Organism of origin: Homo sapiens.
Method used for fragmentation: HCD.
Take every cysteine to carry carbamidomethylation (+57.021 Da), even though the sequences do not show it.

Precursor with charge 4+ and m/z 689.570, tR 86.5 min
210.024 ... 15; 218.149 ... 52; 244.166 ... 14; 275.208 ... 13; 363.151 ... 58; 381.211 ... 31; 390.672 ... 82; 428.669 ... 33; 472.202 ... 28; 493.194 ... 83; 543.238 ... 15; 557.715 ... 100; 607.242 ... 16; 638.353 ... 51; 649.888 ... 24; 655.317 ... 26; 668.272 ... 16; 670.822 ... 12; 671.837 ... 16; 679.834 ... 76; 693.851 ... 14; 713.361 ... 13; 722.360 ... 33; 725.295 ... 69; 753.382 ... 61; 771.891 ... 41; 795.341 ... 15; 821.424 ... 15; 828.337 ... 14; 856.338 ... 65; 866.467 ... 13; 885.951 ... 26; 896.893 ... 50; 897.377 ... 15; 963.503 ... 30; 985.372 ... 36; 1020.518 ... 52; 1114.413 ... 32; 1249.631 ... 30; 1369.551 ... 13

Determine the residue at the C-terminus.
Lysine, i.e. K.

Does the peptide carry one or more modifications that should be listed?
None to report.

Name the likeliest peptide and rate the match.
{"SGHRDDGMEEVVGHTQGPLDGSLYAK": "90%"}

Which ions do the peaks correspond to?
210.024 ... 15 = n/a; 218.149 ... 52 = y2+; 244.166 ... 14 = n/a; 275.208 ... 13 = n/a; 363.151 ... 58 = b7++; 381.211 ... 31 = y3+; 390.672 ... 82 = n/a; 428.669 ... 33 = b8++; 472.202 ... 28 = n/a; 493.194 ... 83 = b9++; 543.238 ... 15 = n/a; 557.715 ... 100 = b10++; 607.242 ... 16 = b11++; 638.353 ... 51 = y6+; 649.888 ... 24 = n/a; 655.317 ... 26 = n/a; 668.272 ... 16 = b6+; 670.822 ... 12 = n/a; 671.837 ... 16 = n/a; 679.834 ... 76 = n/a; 693.851 ... 14 = y13++; 713.361 ... 13 = y14-H2O++; 722.360 ... 33 = y14++; 725.295 ... 69 = b7+; 753.382 ... 61 = y7+; 771.891 ... 41 = y15++; 795.341 ... 15 = b15-H2O++; 821.424 ... 15 = y16++; 828.337 ... 14 = a8+; 856.338 ... 65 = b8+; 866.467 ... 13 = y8+; 885.951 ... 26 = y17++; 896.893 ... 50 = b17++; 897.377 ... 15 = n/a; 963.503 ... 30 = y9+; 985.372 ... 36 = b9+; 1020.518 ... 52 = y10+; 1114.413 ... 32 = b10+; 1249.631 ... 30 = y12+; 1369.551 ... 13 = n/a

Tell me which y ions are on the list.
y2, y3, y6, y7, y8, y9, y10, y12, y13, y14, y15, y16 and y17.

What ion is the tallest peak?
At m/z 557.715: b10++, corresponding to the first 10 residues (SGHRDDGMEE), charge 2+.